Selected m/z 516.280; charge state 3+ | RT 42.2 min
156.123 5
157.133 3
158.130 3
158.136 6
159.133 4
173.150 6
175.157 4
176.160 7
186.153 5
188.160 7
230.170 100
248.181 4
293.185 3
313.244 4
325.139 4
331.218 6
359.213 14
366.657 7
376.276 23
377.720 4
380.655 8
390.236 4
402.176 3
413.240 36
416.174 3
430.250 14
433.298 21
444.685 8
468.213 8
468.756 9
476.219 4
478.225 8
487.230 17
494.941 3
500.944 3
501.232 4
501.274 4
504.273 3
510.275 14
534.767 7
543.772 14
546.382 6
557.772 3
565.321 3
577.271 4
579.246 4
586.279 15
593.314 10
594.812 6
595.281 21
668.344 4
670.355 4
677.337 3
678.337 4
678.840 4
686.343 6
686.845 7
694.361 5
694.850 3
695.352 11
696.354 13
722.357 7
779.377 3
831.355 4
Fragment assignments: none
Likeliest peptide: no reliable match

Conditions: Species sampled: Mus musculus. Sample conditions: strain: C57BL/6 background; material: tibialis anterior muscle; health: mixed: healthy and Duchenne muscular dystrophy models; multiplexed genotypes: wild type, mdx, mdx52 (3 mice each); fraction: IEF fraction 48. Digest: trypsin. The instrument in this experiment was Q Exactive; ions were fragmented by HCD.